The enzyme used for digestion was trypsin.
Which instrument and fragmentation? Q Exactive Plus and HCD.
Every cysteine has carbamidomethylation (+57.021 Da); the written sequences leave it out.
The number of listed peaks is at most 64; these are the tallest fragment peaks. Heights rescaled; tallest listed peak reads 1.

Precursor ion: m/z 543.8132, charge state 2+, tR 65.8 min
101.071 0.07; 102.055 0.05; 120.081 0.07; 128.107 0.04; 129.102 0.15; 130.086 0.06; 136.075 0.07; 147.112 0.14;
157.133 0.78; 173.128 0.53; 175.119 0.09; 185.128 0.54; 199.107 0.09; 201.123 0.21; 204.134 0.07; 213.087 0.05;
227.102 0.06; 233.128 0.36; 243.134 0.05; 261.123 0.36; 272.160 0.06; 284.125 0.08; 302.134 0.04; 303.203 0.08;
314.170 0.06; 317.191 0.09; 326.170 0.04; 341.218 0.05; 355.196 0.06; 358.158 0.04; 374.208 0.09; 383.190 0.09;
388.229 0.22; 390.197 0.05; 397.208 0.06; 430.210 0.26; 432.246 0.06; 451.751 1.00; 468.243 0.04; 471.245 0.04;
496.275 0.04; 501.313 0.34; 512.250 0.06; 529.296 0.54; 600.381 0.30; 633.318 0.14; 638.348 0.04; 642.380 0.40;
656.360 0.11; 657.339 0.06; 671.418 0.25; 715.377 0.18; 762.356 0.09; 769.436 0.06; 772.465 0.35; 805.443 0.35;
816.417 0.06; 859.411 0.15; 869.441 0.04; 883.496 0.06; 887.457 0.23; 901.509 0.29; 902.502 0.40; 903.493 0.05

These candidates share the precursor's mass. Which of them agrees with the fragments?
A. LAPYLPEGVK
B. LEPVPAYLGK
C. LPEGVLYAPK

It is A, LAPYLPEGVK.

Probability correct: 99%
Peak annotations: 147.112 = y1, 303.203 = y3, 432.246 = y4, 529.296 = y5, 642.380 = y6, 805.443 = y7, 902.502 = y8, 451.751 = y8++, 185.128 = b2, 129.102 = y1-H2O, 130.086 = y1-NH3, 157.133 = a2, 199.107 = int(PE-CO), 227.102 = int(PE), 233.128 = int(PY-CO), 261.123 = int(PY), 284.125 = int(PEG), 374.208 = int(PYL), 383.190 = int(PEGV), 397.208 = int(LPEG), 102.055 = Imm-E, 136.075 = Imm-Y